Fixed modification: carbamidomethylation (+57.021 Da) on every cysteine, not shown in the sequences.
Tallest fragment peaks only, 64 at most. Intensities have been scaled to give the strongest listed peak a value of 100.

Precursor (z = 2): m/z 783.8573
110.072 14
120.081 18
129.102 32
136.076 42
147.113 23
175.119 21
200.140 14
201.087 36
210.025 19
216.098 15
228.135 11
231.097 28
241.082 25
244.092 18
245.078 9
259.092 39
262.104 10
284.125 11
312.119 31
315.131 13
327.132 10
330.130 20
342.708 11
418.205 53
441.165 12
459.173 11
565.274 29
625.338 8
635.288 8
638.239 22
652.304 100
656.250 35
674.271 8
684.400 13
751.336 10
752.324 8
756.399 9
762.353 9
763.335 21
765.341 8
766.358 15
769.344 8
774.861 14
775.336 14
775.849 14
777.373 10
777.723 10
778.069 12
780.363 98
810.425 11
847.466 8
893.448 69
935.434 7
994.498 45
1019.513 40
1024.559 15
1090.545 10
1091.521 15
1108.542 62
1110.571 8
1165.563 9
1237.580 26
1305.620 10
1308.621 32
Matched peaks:
| m/z | ion |
|---|---|
| 262.104 | y2 +QD |
| 418.205 | y3 +R |
| 565.274 | y4 +F |
| 652.304 | y5 +S |
| 780.363 | y6 +Q |
| 893.448 | y7 +L |
| 994.498 | y8 +T |
| 1108.542 | y9 +N |
| 1237.580 | y10 +E |
| 1308.621 | y11 +A |
| 259.092 | b2 +EE |
| 330.130 | b3 +A |
| 459.173 | b4 +E |
| 674.271 | b6 +NT |
| 1305.620 | b11 |
| 244.092 | y2-H2O |
| 245.078 | y2-NH3 |
| 762.353 | y6-H2O |
| 763.335 | y6-NH3 |
| 1091.521 | y9-NH3 |
| 241.082 | b2-H2O |
| 312.119 | b3-H2O |
| 441.165 | b4-H2O |
| 656.250 | b6-H2O |
| 769.344 | b7-H2O |
| 231.097 | a2 |
| 775.336 | parent-NH3++ |
| 201.087 | internal-EA |
| 216.098 | internal-NT |
| 315.131 | internal-AEN |
| 120.081 | F immonium |
First choice: EEAENTLQSFRQD
Est. probability: 0.99
Formula: C64H99N19O27
Calculated monoisotopic mass: 1565.6958 Da
Mass error: +2.7 ppm
Species: Homo sapiens
Neutral mass: 1565.700 Da
Order not shown by the fragments: Q12-D13

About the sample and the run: The sample was taken from Homo sapiens. Conditions of this sample: material: glioblastoma cell line cells. The data were collected using HCD fragmentation.